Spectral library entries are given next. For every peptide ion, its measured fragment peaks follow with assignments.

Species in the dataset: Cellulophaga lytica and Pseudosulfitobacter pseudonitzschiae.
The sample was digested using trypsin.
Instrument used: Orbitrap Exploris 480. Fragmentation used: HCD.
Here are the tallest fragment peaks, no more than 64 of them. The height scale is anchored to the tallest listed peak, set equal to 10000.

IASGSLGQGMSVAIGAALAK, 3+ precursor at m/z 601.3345
  101.071 / 426 <imm. Q>
  104.053 / 2072 <imm. M>
  120.081 / 682
  129.102 / 844 <y1-H2O>
  136.076 / 414
  147.113 / 846 <y1>
  157.134 / 3223 <a2>
  159.113 / 1121 <int SV-CO>
  171.113 / 558 <int LG>
  185.129 / 2869 <b2>
  186.088 / 403 <int GQ>
  187.108 / 580 <int SV>
  199.181 / 393
  200.103 / 615 <int GAA>
  218.150 / 1110 <y2>
  234.146 / 602
  242.150 / 374 <int AIG>
  258.090 / 739
  258.146 / 446 <int GSL>
  271.140 / 498
  285.194 / 405
  299.172 / 383 <int LGQ>
  313.187 / 1033 <int AIGA>
  322.211 / 526 <y7++>
  331.234 / 1025 <y3>
  356.231 / 420
  384.227 / 1560
  386.203 / 735 <int SLGQ>
  398.205 / 835 <b5-H2O>
  402.270 / 1207 <y4>
  416.214 / 604 <b5>
  454.237 / 458
  455.269 / 493
  473.309 / 1108 <y5>
  486.234 / 962
  495.234 / 609
  497.309 / 577
  511.290 / 625 <b6-H2O>
  529.301 / 659 <b6>
  530.330 / 10000 <y6>
  535.772 / 443
  544.828 / 391
  568.326 / 429
  587.285 / 384
  639.336 / 462
  643.415 / 6338 <y7>
  714.457 / 8760 <y8>
  738.402 / 1199
  753.389 / 1068 <b9-H2O>
  771.401 / 2471 <b9>
  813.522 / 1943 <y9>
  851.485 / 589
  853.470 / 410
  900.554 / 3821 <y10>
  902.413 / 621
  953.456 / 511
  971.462 / 2896 <b11-H2O>
  976.470 / 776
  989.478 / 913 <b11>
  1031.589 / 429 <y11>
  1070.565 / 633
  1088.623 / 1926 <y12>
  1089.613 / 1018
  1159.571 / 419 <b13>
Probability: 99%

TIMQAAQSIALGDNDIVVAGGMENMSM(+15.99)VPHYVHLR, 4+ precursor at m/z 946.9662
  175.118 / 1561 <y1>
  187.144 / 2254 <a2>
  215.139 / 1692 <b2>
  260.107 / 916 <int MQ>
  402.125 / 2385 <int GDND>
  425.261 / 2793 <y3>
  515.206 / 2516
  524.332 / 1899 <y4>
  545.282 / 1102 <b5>
  557.263 / 862
  586.246 / 2225
  598.303 / 877 <b6-H2O>
  614.286 / 1030
  616.312 / 1450 <b6>
  617.326 / 865
  687.397 / 1494 <y5>
  699.338 / 936
  727.366 / 1106
  744.373 / 1737 <b7>
  750.364 / 1279 <y12++>
  765.370 / 1213
  786.365 / 997
  798.403 / 1381
  805.423 / 968
  813.394 / 1717 <b8-H2O>
  814.888 / 1291 <y13++>
  815.395 / 1602 <y13++ M+1>
  831.397 / 1420 <b8>
  880.414 / 1161 <y14++>
  884.447 / 959
  885.952 / 2556
  886.203 / 2962
  899.461 / 872
  903.959 / 872
  905.436 / 1972 <y16-CH4SO++>
  908.922 / 2146 <y15++>
  909.426 / 2874 <y15++ M+1>
  921.505 / 8008 <y7>
  926.479 / 1860 <b9-H2O>
  929.453 / 1090
  937.432 / 10000 <y16++>
  940.964 / 1246
  941.449 / 2276
  944.481 / 912 <b9>
  972.948 / 8687 <y17++>
  990.488 / 1738 <y18-CH4SO++>
  997.516 / 1367 <b10-H2O>
  1002.499 / 1703
  1015.521 / 2666 <b10>
  1019.198 / 948
  1020.566 / 1227 <y8>
  1022.484 / 8013 <y18++>
  1040.013 / 1277 <y19-CH4SO++>
  1072.023 / 7177 <y19++>
  1076.038 / 2197
  1128.595 / 2444 <b11>
  1129.052 / 1248
  1132.576 / 2410
  1181.589 / 988
  1232.625 / 1003
  1254.643 / 1099 <y10>
  1329.170 / 2096
  1329.621 / 2527
  1385.665 / 893 <y11>
Probability: 95%
Runners-up: TIMQAAQSIALGDNDIVVAGGMENM(+15.99)SMVPHYVHLR (confidence 5%)

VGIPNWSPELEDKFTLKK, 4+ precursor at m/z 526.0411
  129.102 / 2275 <a2>
  130.065 / 4321
  130.086 / 467 <y1-NH3>
  143.118 / 383
  147.113 / 1043 <y1>
  157.097 / 613 <b2>
  159.092 / 2866 <imm. W>
  172.076 / 312
  184.076 / 359
  199.107 / 879 <int PE-CO>
  201.103 / 316
  212.103 / 2678 <int PN>
  227.103 / 1907 <int PE>
  242.187 / 285 <a3>
  269.125 / 342
  270.182 / 444 <b3>
  275.208 / 665 <y2>
  320.184 / 289
  338.146 / 272
  340.186 / 521 <int PEL>
  355.190 / 274
  356.156 / 269
  368.195 / 308
  370.189 / 355
  381.157 / 498
  388.294 / 307 <y3>
  398.182 / 612 <int PNW>
  440.194 / 452
  440.271 / 295 <y7++>
  444.251 / 323
  449.922 / 1998 <y11+++>
  469.231 / 389 <int PELE>
  478.933 / 294 <y12+++>
  481.276 / 1604 <b5>
  485.216 / 449 <int PNWS>
  489.340 / 496 <y4>
  550.293 / 278
  554.270 / 305
  561.333 / 1416 <y9++>
  584.258 / 666 <int PELED>
  601.325 / 1068
  605.325 / 655
  610.331 / 354
  611.327 / 1014 <y15+++>
  616.854 / 531 <y10-H2O++>
  625.332 / 443
  625.855 / 962 <y10++>
  636.406 / 711 <y5>
  639.361 / 276 <a6>
  656.369 / 387
  665.372 / 617 <y11-H2O++>
  665.874 / 750 <y11-NH3++>
  667.358 / 1021 <b6>
  674.380 / 10000 <y11++>
  712.349 / 374 <int PELEDK>
  717.895 / 2036 <y12++>
  764.507 / 623 <y6>
  810.930 / 362 <y13++>
  867.960 / 416 <y14++>
  879.532 / 751 <y7>
  1008.573 / 938 <y8>
  1073.563 / 562
  1121.656 / 1252 <y9>
  1250.701 / 458 <y10>
Probability: 99%

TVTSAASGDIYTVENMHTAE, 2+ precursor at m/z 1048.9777
  110.071 / 1200 <imm. H>
  171.077 / 1297
  173.129 / 6680 <a2>
  201.124 / 6842 <b2>
  242.114 / 3213 <int TSA-H2O>
  260.125 / 1594 <int TSA>
  284.161 / 1102 <b3-H2O>
  302.171 / 2726 <b3>
  331.164 / 1930 <int TSAA>
  341.182 / 1462
  343.159 / 1168 <int VEN>
  353.182 / 992
  371.193 / 2671 <b4-H2O>
  389.205 / 993 <b4>
  396.185 / 961
  412.225 / 954
  414.192 / 1372
  424.220 / 3554
  439.195 / 1247 <y4-H2O>
  442.230 / 5851 <b5-H2O>
  457.205 / 4688 <y4>
  460.241 / 1795 <b5>
  495.258 / 1987
  513.268 / 4493 <b6-H2O>
  531.277 / 2078 <b6>
  582.289 / 1437
  588.246 / 1429 <y5>
  590.236 / 1543
  600.303 / 1394 <b7-H2O>
  613.240 / 919
  618.308 / 1002 <b7>
  684.276 / 1215 <y6-H2O>
  685.309 / 1058
  702.289 / 3980 <y6>
  703.316 / 1285
  712.309 / 1083
  772.349 / 1263 <b9-H2O>
  790.359 / 2508 <b9>
  813.331 / 2458
  831.333 / 6358 <y7>
  866.389 / 997
  875.373 / 1035
  885.431 / 1704 <b10-H2O>
  903.448 / 958 <b10>
  930.400 / 3801 <y8>
  976.420 / 1262
  1013.443 / 1668 <y9-H2O>
  1031.448 / 7492 <y9>
  1039.988 / 1196
  1160.508 / 1025
  1176.496 / 1396 <y10-H2O>
  1194.510 / 10000 <y10>
  1247.540 / 1004
  1307.595 / 3275 <y11>
  1348.583 / 1225
  1419.622 / 1350
  1422.631 / 2068 <y12>
  1479.643 / 6040 <y13>
  1548.681 / 1481
  1566.677 / 7440 <y14>
  1637.715 / 4922 <y15>
  1638.698 / 2070
  1708.759 / 1231 <y16>
  1795.793 / 1102 <y17>
Probability: 99%